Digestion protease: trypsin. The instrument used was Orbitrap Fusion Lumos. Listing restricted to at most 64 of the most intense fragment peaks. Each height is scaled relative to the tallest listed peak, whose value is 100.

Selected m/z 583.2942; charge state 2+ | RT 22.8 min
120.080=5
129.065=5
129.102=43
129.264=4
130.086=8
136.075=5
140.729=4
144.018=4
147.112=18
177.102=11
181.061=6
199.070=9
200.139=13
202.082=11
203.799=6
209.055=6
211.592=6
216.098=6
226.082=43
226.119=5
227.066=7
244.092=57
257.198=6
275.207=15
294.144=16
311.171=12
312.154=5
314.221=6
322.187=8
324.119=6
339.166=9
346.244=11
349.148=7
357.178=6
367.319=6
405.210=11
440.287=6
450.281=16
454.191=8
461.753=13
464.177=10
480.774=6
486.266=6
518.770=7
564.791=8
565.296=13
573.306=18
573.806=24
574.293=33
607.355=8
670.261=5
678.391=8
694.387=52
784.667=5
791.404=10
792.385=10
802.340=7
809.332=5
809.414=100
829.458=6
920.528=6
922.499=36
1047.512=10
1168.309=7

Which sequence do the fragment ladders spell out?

The neutral mass of the precursor (m/z 583.2942, 2+) is 1164.574 Da.

Stepping through the y ions from the C-terminus, beginning from water plus a proton (19.018):
y1 147.112: +128.094 = K
y2 275.207: +128.095 = K
y3 346.244: +71.037 = A
y5 607.355: +261.111 = a gap that fits F + N (order open)
y6 694.387: +87.032 = S
y7 809.414: +115.027 = D
y8 922.499: +113.085 = L/I
Remainder from the last y ion to MH+: 243.08 = a gap that fits D + Q, or E + N, or G + W (order open)

b series | from N-terminus | start H+ (1.007):
b2 244.092: +243.085 = a gap that fits D + Q, or E + N, or G + W (order open)
b3 357.178: +113.086 = L/I

That gives [243.085 Da]LDS[261.111 Da]AKK; these steps do not settle the rest. Leu and Ile weigh the same, so both are written L.

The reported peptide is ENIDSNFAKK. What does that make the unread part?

EN accounts for the 243.085 gap (calc. 243.086).
NF accounts for the 261.111 gap (calc. 261.111).
Total: 1164.578 Da calculated, 1164.574 Da from the precursor.

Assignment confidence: almost certain
Marked peaks: Imm-F at 120.080; y1-18 at 129.102; y1-17 at 130.086; y1 at 147.112; internal AK at 200.139; internal SN at 202.082; a2 at 216.098; b2-18 at 226.082; b2-17 at 227.066; b2 at 244.092; y2-18 at 257.198; y2 at 275.207; b3-18 at 339.166; y3 at 346.244; internal SNF at 349.148; b3 at 357.178; y7^2 at 405.210; b4-18 at 454.191; y8^2 at 461.753; internal DSNF at 464.177; y9^2 at 518.770; prec-18^2 at 574.293; y5 at 607.355; y6 at 694.387; y7-18 at 791.404; y7-17 at 792.385; b7-18 at 802.340; y7 at 809.414; y8 at 922.499